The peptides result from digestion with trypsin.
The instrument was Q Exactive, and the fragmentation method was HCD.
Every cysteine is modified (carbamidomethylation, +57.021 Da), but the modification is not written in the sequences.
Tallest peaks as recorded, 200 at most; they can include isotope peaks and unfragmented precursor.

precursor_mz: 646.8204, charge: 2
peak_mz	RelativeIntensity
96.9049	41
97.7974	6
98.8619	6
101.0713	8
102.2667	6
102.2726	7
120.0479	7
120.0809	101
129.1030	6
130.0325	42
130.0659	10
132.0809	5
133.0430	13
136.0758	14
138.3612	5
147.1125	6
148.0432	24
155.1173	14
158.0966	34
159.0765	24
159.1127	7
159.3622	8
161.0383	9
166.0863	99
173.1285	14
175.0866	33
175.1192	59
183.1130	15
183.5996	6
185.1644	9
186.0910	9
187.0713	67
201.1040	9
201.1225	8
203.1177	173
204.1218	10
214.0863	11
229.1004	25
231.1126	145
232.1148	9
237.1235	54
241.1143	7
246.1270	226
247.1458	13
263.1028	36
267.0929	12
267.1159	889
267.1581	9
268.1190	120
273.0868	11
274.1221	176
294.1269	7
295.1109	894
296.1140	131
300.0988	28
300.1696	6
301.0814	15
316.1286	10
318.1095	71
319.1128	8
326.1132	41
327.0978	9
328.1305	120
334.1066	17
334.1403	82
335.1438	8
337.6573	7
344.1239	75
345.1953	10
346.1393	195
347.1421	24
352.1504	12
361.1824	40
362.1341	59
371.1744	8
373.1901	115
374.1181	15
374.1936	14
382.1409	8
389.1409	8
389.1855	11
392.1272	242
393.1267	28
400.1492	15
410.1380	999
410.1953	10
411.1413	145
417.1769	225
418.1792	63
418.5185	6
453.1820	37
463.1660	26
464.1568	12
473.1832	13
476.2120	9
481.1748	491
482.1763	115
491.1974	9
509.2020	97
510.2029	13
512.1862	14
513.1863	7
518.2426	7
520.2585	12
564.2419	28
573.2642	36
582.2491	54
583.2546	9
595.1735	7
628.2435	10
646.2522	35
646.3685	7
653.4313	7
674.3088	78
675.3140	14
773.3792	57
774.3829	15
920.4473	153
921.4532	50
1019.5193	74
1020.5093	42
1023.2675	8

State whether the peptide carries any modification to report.
No, nothing to report.

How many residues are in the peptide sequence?
Its length is 11 residues.

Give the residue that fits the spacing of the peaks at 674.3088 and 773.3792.
Gap of 99.0704 observed, consistent with residue mass 99.0684 for valine (V).

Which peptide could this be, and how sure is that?
CLVFVTPDADR - confident, 99%

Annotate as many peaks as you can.
120.0809: immonium F, 133.0430: a1, 175.1192: y1, 246.1270: a2, 274.1221: b2, 337.6573: y6++, 345.1953: a3, 361.1824: y3, 373.1901: b3, 374.1936: b3 isotope, 476.2120: y4, 520.2585: b4, 573.2642: y5, 674.3088: y6, 675.3140: y6 isotope, 773.3792: y7, 774.3829: y7 isotope, 920.4473: y8, 921.4532: y8 isotope, 1019.5193: y9

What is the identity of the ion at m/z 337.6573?
m/z 337.6573 is assigned as y6++, that is, the last 6 residues (TPDADR), charge 2+.

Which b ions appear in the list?
b2, b3 and b4.

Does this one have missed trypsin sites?
There are none.

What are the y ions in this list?
y1, y3, y4, y5, y6, y7, y8 and y9.